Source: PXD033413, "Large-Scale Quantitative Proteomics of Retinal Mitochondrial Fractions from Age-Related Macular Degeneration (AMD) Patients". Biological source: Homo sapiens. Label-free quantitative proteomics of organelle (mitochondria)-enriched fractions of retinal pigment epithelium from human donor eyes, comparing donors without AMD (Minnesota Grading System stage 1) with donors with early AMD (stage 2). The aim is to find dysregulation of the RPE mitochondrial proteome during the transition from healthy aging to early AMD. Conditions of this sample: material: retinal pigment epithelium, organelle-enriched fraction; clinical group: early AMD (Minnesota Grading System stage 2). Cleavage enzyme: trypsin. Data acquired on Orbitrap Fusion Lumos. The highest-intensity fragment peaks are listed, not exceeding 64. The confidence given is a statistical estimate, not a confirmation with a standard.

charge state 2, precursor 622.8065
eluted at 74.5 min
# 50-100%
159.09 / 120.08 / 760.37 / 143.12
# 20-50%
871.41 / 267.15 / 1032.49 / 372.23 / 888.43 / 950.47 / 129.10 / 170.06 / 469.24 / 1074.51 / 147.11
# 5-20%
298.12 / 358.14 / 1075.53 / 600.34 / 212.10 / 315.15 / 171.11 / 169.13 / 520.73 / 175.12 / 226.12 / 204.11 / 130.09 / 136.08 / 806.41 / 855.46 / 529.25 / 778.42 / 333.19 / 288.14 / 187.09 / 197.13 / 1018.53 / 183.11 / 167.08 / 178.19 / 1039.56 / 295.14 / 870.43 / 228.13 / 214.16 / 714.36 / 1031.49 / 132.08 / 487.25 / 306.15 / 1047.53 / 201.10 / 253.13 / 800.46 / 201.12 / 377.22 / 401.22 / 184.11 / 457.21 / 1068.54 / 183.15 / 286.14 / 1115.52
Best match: GIWQC[Carbamidomethyl]LS[Formyl]PQK (prob. 0.90)
Elemental formula: C55H85N15O16S | Theoretical neutral mass: 1243.6019 Da | Mass error: -2.8 ppm | Cleavages seen: 7 of 9 | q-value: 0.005 | Source protein: RPE-retinal G protein-coupled receptor (RGR, P47804) | Residues: 275-284 | Taxon: Homo sapiens
Labelled peaks: y1 at 147.11, y3 at 372.23, y4 at 487.25, y5 at 600.34, y6 at 760.37, y7 at 888.43, y8 at 1074.51, b2 at 171.11, y1-H2O at 129.10, y1-NH3 at 130.09, y4-H2O at 469.24, y7-H2O at 870.43, y7-NH3 at 871.41, y8-NH3++ at 529.25, a2 at 143.12, int PQ at 226.12, int WQ at 315.15, W immonium at 159.09